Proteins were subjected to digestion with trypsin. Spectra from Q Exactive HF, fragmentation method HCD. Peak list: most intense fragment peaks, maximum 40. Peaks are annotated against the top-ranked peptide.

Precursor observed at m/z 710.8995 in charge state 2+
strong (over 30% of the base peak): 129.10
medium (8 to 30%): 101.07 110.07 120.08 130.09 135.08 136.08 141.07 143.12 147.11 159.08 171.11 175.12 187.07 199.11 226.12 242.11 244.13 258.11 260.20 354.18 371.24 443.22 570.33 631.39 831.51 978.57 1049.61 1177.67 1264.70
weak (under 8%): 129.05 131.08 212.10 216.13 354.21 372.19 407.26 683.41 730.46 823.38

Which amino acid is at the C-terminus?
The residue is arginine (R).

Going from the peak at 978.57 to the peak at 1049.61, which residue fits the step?
The interval measures 71.04 and matches alanine (A), residue mass 71.04.

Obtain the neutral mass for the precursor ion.
It comes to 1419.784 Da, via (m/z − 1.00728) × 2.

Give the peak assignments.
175.12 (y1 +R), 371.24 (y3 +PV), 631.39 (y5 +FL), 730.46 (y6 +V), 831.51 (y7 +T), 978.57 (y8 +F), 1049.61 (y9 +A), 1177.67 (y10 +Q), 1264.70 (y11 +S), 244.13 (b2 +(+57.02)-VS), 372.19 (b3 +Q), 443.22 (b4 +A), 354.21 (y3-17), 226.12 (b2-18), 354.18 (b3-18), 129.10 (a1), 216.13 (a2), 101.07 (imm Q), 120.08 (imm F)

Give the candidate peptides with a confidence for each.
(+57.02)-VSQAFTVFLPVR (fairly confident)

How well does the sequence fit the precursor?
The computed m/z is 710.9010; the error is therefore -2.1 ppm.

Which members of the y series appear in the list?
y1, y3, y5, y6, y7, y8, y9, y10 and y11.

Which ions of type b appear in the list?
b2, b3 and b4.

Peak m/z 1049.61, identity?
The peak at m/z 1049.61 is the ion y9, which here means the last 9 residues (AFTVFLPVR), charge 1+.